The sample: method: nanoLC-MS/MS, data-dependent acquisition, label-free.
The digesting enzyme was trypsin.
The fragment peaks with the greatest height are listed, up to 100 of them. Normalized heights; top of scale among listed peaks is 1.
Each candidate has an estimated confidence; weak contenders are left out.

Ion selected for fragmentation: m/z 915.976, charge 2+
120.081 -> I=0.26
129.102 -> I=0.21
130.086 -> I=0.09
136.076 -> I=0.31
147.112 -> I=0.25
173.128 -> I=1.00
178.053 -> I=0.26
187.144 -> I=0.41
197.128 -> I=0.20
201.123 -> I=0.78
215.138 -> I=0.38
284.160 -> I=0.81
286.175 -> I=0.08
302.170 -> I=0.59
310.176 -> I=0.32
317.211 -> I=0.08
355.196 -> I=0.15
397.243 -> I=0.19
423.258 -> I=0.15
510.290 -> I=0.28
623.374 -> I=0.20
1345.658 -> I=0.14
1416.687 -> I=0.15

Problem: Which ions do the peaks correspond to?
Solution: 147.112: y1 +K, 310.176: y2 +Y, 423.258: y3 +L, 510.290: y4 +S, 623.374: y5 +L, 1345.658: y12, 1416.687: y13 +A, 201.123: b2 +SL, 302.170: b3 +T, 129.102: y1-H2O, 130.086: y1-NH3, 284.160: b3-H2O, 397.243: b4-H2O, 173.128: a2, 187.144: int LT-CO, 197.128: int LT-H2O, 215.138: int LT, 286.175: int TLA, 120.081: F immonium, 136.076: Y immonium

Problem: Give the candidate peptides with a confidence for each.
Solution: SLTLASSNTDFALSLYK
Match confidence: 99%

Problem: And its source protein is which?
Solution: Serine protease inhibitor A3L (Serpina3l, P05544), residues 42 to 58.

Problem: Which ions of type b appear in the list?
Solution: b2 and b3.

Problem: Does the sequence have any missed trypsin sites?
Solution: No site was missed.